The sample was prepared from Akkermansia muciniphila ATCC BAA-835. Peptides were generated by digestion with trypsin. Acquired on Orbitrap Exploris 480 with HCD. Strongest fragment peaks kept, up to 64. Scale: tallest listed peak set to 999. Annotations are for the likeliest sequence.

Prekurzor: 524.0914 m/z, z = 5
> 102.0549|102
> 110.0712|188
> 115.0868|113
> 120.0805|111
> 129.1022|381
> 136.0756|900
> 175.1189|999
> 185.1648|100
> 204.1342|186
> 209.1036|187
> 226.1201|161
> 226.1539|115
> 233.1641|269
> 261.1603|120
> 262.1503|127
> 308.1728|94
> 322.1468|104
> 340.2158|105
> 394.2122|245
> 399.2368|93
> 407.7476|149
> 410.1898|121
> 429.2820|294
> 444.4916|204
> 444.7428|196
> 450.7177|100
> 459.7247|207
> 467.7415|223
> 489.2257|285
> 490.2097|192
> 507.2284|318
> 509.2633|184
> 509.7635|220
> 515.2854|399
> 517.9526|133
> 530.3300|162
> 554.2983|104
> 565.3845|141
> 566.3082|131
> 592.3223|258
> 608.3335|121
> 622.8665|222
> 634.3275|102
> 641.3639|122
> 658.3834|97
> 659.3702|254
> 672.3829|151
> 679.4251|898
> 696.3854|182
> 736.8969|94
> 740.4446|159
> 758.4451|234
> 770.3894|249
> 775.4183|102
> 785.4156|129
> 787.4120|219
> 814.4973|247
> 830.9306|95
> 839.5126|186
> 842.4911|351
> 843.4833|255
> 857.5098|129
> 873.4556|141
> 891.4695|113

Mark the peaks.
ion	m/z
y2	204.1342
y4	429.2820
y5	530.3300
y6	659.3702
y7	758.4451
y8	857.5098
y14++	696.3854
y16++	775.4183
y18+++	592.3223
b5	565.3845
b6	679.4251
b6++	340.2158
b7	842.4911
b15++	787.4120
b16++	830.9306
y1-H2O	129.1022
y6-H2O	641.3639
a2	185.1648
a7	814.4973
immonium E	102.0549
immonium H	110.0712
immonium Y	136.0756

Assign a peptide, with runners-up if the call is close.
VLRPVNYPQGTPGHGSVVVETPKGK, very strong

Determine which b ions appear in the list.
b5, b6, b7, b15 and b16.